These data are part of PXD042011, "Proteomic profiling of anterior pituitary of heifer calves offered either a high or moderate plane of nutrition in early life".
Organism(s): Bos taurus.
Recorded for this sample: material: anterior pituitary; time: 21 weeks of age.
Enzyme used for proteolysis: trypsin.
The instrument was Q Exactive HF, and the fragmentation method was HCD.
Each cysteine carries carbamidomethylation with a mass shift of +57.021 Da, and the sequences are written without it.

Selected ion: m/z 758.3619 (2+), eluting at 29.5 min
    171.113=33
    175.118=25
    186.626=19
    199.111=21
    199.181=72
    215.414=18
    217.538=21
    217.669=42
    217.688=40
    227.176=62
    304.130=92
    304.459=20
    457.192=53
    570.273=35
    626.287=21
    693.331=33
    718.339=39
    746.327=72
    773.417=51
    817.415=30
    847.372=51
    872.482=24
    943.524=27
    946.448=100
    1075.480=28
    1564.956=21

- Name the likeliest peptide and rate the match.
  TPEEIVTPSEEER 99%

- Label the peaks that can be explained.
  175.118: y(1), 746.327: y(6), 847.372: y(7), 946.448: y(8), 199.111: b(2), 457.192: b(4), 570.273: b(5), 171.113: a(2)

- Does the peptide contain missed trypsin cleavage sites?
  Missed sites: 0.